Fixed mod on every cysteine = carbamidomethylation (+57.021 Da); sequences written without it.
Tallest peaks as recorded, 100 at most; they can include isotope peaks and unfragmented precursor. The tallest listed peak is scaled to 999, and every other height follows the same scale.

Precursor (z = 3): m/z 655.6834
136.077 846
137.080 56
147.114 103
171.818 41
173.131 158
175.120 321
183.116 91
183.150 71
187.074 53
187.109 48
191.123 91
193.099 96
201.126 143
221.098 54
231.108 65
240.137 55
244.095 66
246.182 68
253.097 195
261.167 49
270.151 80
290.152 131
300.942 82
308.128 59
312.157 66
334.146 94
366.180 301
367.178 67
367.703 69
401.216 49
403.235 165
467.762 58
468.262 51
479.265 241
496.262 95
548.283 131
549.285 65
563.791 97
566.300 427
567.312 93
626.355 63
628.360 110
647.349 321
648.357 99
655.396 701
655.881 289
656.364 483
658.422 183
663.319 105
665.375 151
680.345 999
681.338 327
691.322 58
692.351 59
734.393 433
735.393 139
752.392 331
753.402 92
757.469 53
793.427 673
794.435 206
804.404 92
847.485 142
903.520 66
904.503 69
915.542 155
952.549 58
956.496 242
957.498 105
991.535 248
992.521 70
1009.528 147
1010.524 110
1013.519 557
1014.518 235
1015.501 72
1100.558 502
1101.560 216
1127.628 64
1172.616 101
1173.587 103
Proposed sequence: DHLLSVSLSGYINYLDR (almost certain, 99%)
Molecular formula: C88H137N23O28
Calculated mass: 1964.0003 Da
Mass error: +14.2 ppm
Explained intensity: 68%
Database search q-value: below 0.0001
Protein: WD repeat-containing protein 1 (WDR1, O75083)
Species: Homo sapiens
Peak identities:
ion	m/z
y1+	175.120
y2+	290.152
y3+	403.235
y5+	680.345
y6+	793.427
y7+	956.496
y8+	1013.519
y9+	1100.558
b2+	253.097
b3+	366.180
b4+	479.265
b4++	240.137
b5+	566.300
b6+	665.375
b7+	752.392
b10+	1009.528
b11+	1172.616
y5-NH3+	663.319
b5-H2O+	548.283
b6-H2O+	647.349
b7-H2O+	734.393
b7-H2O++	367.703
b8-H2O+	847.485
b9-H2O++	467.762
b10-H2O+	991.535
b10-H2O++	496.262
int. LS-CO	173.131
int. LS-H2O	183.116
int. SV	187.109
int. LS	201.126
int. SGY	308.128
Y immonium	136.077
Y immonium isotope	137.080
b9-H2O++ isotope	468.262
b5-H2O+ isotope	549.285
b6-H2O+ isotope	648.357
b7-H2O+ isotope	735.393
y6+ isotope	794.435
y7+ isotope	957.498
b10+ isotope	1010.524
y8+ isotope	1014.518
y9+ isotope	1101.560

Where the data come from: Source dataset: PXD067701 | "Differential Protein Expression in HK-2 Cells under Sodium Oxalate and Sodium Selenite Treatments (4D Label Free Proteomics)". Sample organism: Homo sapiens. Experimental condition: strain: HK-2; material: cells. Cleaved with trypsin. MS instrument: Q Exactive | fragmentation: HCD.